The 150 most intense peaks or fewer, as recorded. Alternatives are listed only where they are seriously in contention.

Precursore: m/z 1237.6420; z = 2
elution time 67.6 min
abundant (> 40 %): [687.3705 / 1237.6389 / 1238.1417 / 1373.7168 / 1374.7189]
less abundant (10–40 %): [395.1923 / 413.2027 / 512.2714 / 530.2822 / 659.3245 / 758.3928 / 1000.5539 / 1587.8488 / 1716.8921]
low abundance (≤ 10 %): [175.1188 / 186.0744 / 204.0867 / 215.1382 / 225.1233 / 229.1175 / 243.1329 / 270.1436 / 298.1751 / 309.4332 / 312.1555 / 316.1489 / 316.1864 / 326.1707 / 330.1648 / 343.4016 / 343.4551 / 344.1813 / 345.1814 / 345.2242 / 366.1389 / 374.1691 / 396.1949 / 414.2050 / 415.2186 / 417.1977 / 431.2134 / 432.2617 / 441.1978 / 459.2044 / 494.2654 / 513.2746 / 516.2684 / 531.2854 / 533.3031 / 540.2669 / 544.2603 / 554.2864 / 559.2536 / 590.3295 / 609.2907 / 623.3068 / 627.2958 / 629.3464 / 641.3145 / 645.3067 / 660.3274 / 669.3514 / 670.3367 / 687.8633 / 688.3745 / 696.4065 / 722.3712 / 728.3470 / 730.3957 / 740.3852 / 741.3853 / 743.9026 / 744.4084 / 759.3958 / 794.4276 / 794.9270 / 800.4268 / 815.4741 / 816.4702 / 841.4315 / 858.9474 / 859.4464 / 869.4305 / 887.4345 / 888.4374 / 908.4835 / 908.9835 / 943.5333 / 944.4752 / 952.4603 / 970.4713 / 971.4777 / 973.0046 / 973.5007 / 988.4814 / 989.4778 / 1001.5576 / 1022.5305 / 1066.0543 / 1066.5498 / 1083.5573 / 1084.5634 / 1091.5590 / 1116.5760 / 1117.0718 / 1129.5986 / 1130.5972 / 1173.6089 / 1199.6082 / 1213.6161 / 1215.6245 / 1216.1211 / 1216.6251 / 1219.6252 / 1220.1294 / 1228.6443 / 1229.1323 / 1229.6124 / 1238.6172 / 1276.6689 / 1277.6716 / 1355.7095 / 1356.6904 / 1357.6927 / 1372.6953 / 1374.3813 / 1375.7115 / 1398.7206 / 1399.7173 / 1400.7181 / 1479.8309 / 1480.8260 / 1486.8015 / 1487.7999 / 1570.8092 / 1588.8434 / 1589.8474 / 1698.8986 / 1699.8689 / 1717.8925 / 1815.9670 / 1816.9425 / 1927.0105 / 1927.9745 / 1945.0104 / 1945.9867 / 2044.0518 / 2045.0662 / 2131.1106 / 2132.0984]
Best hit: (+42.01)-SLTSVEVETIPFEGQKPGTSGLR
ID confidence: almost certain
Formula: C108H176N28O38
Calculated mass: 2473.2700 Da
Mass error: -0.2 ppm
Intensity explained: 81%
Bonds covered: 18 of 22
Measured neutral mass: 2473.269 Da
Stretches of unproven order: S1-L2, K16-P17, T19-S20, G21-L22
Explained peaks: 1373.7168 = y13+, 1237.6389 = parent++, 1238.1417 = parent++ 13C, 1374.7189 = y13+ 13C, 512.2714 = b5-H2O+, 659.3245 = b6+, 758.3928 = b7+, 413.2027 = b4-H2O+, 530.2822 = b5+, 1716.8921 = y16+, 1587.8488 = y15+, 1000.5539 = y10+, 1486.8015 = y14+, 970.4713 = b9-H2O+, 1945.0104 = y18+, 1083.5573 = b10-H2O+, 344.1813 = b3+, 1717.8925 = y16+ 13C, 1815.9670 = y17+, 431.2134 = b4+, 1228.6443 = parent-H2O++, 759.3958 = b7+ 13C, 660.3274 = b6+ 13C, 1588.8434 = y15+ 13C, 513.2746 = b5-H2O+ 13C, 887.4345 = b8+, 815.4741 = y8+, 1487.7999 = y14+ 13C, 908.4835 = y17++, 794.4276 = y15++, 988.4814 = b9+, 1356.6904 = y13-NH3+, 326.1707 = b3-H2O+, 225.1233 = b2-H2O+, 641.3145 = b6-H2O+, 973.0046 = y18++, 1129.5986 = y11+, 1001.5576 = y10+ 13C, 740.3852 = b7-H2O+, 858.9474 = y16++, 1276.6689 = y12+, 1084.5634 = b10-H2O+ 13C, 417.1977 = int. TSVE, 743.9026 = y14++, 971.4777 = b9-H2O+ 13C, 1375.7115 = y13+ 13C2, 531.2854 = b5+ 13C, 1355.7095 = y13-H2O+, 175.1188 = y1+, 908.9835 = y17++ 13C, 316.1489 = int. SVE, 243.1329 = b2+, 859.4464 = a8+, 414.2050 = b4-H2O+ 13C, 973.5007 = y18++ 13C, 1116.5760 = y21++, 1066.0543 = y20++, 559.2536 = int. PFEGQ, 794.9270 = y15++ 13C, 1699.8689 = y16-NH3+, 1066.5498 = y20++ 13C, 744.4084 = y14++ 13C, 345.2242 = y3+, 2131.1106 = y20+, 1357.6927 = y13-NH3+ 13C, 1117.0718 = y21++ 13C, 888.4374 = b8+ 13C, 229.1175 = int. VE, 1277.6716 = y12+ 13C, 1130.5972 = y11+ 13C, 1022.5305 = y19++, 1927.9745 = y18-NH3+, 415.2186 = int. SVEV, 816.4702 = y8+ 13C, 943.5333 = y9+, 1570.8092 = y15-NH3+, 869.4305 = b8-H2O+, 590.3295 = y6+, 312.1555 = int. VET-H2O, 316.1864 = a3+, 2132.0984 = y20+ 13C, 989.4778 = b9+ 13C, 533.3031 = y5+, 1589.8474 = y15+ 13C2, 374.1691 = int. PFE, 730.3957 = a7+, 345.1814 = b3+ 13C, 215.1382 = a2+, 741.3853 = b7-H2O+ 13C, 330.1648 = int. VET

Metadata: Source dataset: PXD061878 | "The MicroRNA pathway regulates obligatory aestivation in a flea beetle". Species sampled: Psylliodes chrysocephalus. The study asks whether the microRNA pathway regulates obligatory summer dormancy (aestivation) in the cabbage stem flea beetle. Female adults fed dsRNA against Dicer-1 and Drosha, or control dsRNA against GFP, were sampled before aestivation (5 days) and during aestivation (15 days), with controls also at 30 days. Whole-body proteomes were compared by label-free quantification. Conditions of this sample: material: whole body, adult females (pool of 4). Protease: trypsin. Mass spectrometer Q Exactive, fragmentation HCD.